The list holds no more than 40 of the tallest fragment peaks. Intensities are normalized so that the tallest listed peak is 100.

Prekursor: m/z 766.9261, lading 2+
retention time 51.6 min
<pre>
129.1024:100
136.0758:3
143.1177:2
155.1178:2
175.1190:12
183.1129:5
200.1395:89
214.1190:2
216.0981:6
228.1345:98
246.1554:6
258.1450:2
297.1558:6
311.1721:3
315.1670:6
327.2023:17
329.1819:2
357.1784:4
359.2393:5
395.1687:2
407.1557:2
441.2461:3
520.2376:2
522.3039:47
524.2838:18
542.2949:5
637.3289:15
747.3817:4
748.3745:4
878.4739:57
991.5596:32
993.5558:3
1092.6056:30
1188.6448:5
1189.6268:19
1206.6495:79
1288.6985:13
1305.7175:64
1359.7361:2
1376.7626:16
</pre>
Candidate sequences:
1. (+57.02)-VAVNTLLQDYLAR	0.80
Fragment ions: [(129.1024, "a1"), (136.0758, "immonium Y"), (175.1190, "y1"), (200.1395, "a2"), (214.1190, "internal VN"), (216.0981, "internal NT"), (228.1345, "b2"), (246.1554, "y2"), (297.1558, "internal VNT-H2O"), (311.1721, "internal NTL-H2O"), (315.1670, "internal VNT"), (327.2023, "b3"), (329.1819, "internal NTL"), (357.1784, "internal LQD"), (359.2393, "y3"), (407.1557, "internal QDY"), (441.2461, "b4"), (520.2376, "internal LQDY"), (522.3039, "y4"), (524.2838, "b5-H2O"), (542.2949, "b5"), (637.3289, "y5"), (747.3817, "y6-H2O"), (878.4739, "y7"), (991.5596, "y8"), (1092.6056, "y9"), (1188.6448, "y10-H2O"), (1189.6268, "y10-NH3"), (1206.6495, "y10"), (1288.6985, "y11-NH3"), (1305.7175, "y11"), (1359.7361, "y12-NH3"), (1376.7626, "y12")]

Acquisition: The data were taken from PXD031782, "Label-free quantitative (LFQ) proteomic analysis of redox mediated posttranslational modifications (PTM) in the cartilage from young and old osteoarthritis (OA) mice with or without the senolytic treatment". Source organism: Mus musculus. Sample details: strain: C57BL/6; material: knee joint cartilage; health: osteoarthritis (anterior cruciate ligament transection). Cleavage enzyme: trypsin. Recorded on Q Exactive HF.